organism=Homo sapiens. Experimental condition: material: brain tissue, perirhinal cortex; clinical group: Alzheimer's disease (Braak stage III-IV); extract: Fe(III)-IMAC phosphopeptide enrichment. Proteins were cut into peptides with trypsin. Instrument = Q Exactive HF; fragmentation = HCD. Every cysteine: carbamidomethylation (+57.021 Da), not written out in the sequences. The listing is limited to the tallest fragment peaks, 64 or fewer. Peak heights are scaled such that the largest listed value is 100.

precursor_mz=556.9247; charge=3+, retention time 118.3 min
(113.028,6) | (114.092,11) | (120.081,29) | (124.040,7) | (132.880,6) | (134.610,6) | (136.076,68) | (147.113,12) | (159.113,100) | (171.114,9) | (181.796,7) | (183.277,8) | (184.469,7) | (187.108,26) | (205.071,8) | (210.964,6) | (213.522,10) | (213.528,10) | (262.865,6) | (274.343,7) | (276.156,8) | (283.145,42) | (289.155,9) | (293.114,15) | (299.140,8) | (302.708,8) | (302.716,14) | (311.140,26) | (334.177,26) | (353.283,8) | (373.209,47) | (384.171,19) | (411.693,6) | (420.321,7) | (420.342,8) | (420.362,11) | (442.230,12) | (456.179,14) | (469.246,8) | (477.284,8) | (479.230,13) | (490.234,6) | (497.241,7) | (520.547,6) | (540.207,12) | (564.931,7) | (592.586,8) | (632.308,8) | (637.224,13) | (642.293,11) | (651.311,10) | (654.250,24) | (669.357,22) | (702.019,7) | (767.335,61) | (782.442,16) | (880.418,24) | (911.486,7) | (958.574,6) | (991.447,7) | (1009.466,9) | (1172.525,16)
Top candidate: SVFYYEILNS[+79.9663]PEK (confidence 99%)
Chemical formula: C75H110N15O26P
Intensity explained: 73%
Cleavages seen: 11 of 12
Observed mass: 1667.752 Da
Specificity: one end was not made by the enzyme
Fragment assignments:
y1 +K 147.113
y2 +E 276.156
y3 +P 373.209
y4 +S[+79.9663] 540.207
y5 +N 654.250
y6 +L 767.335
y6^2 384.171
y7 +I 880.418
y8 +E 1009.466
y9 +Y 1172.525
b2 +SV 187.108
b3 +F 334.177
b4 +Y 497.241
y4-H3PO4 442.230
y5-NH3 637.224
y6-H3PO4 669.357
y7-H3PO4 782.442
y8-H3PO4 911.486
y8-H2O 991.447
b4-H2O 479.230
b5-H2O 642.293
a2 159.113
a4 469.246
internal FY-CO 283.145
internal YE 293.114
internal FY 311.140
internal YYE 456.179
imm. F 120.081
imm. Y 136.076